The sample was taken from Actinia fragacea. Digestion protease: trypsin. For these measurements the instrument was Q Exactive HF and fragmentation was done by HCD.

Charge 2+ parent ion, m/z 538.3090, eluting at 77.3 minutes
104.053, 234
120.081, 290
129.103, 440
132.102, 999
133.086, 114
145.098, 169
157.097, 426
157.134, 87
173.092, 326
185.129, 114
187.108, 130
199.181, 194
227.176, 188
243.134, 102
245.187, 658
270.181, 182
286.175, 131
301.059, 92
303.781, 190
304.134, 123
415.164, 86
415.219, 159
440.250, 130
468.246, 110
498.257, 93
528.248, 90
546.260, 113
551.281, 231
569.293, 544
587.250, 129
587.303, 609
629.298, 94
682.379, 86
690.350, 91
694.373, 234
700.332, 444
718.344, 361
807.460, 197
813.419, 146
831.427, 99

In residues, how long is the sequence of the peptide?
Its length is 10 residues.

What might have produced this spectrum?
TALETAMLLL
Match probability: 99%
Next best: none found

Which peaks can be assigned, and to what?
Imm-M = 104.053 | y1 = 132.102 | a2 = 145.098 | int AL-CO = 157.134 | b2 = 173.092 | int AL = 185.129 | y2-H2O = 227.176 | int LE = 243.134 | y2 = 245.187 | b3 = 286.175 | int TAM = 304.134 | b4 = 415.219 | b5-H2O = 498.257 | b6-H2O = 569.293 | b6 = 587.303 | a7 = 690.350 | b7-H2O = 700.332 | b7 = 718.344 | b8-H2O = 813.419 | b8 = 831.427